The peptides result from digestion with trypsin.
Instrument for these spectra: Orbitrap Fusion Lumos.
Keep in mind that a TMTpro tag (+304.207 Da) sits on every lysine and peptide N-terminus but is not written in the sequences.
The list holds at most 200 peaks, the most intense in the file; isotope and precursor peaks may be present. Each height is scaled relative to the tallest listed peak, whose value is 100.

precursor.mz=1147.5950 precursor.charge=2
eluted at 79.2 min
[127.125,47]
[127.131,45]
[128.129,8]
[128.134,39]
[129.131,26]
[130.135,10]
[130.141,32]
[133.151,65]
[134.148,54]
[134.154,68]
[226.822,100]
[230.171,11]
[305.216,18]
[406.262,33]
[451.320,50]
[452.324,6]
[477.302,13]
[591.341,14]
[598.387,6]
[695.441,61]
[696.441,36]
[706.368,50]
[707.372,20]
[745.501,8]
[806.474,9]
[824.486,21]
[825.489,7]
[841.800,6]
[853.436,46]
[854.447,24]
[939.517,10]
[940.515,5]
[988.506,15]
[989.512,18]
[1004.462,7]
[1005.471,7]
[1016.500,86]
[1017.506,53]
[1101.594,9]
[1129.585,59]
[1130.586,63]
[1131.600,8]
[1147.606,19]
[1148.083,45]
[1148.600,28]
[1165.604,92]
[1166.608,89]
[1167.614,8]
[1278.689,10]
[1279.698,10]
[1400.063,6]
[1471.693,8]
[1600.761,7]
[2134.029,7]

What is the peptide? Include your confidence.
TANDFYIPEDEPFK
Chance of being right: 99%

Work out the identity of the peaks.
451.320 is y1, 598.387 is y2, 695.441 is y3, 824.486 is y4, 939.517 is y5, 1165.604 is y7, 1278.689 is y8, 406.262 is b1, 477.302 is b2, 591.341 is b3, 706.368 is b4, 853.436 is b5, 1016.500 is b6, 1129.585 is b7, 806.474 is y4-H2O, 988.506 is a6, 1101.594 is a7, 305.216 is cleaved tag, 127.125 is reporter, 127.131 is reporter, 128.129 is reporter, 128.134 is reporter, 129.131 is reporter, 130.135 is reporter, 130.141 is reporter, 133.151 is reporter, 134.148 is reporter, 134.154 is reporter, 452.324 is y1 M+1, 696.441 is y3 M+1, 707.372 is b4 M+1, 825.489 is y4 M+1, 854.447 is b5 M+1, 940.515 is y5 M+1, 989.512 is a6 M+1, 1017.506 is b6 M+1, 1130.586 is b7 M+1, 1166.608 is y7 M+1, 1167.614 is y7 M+2, 1279.698 is y8 M+1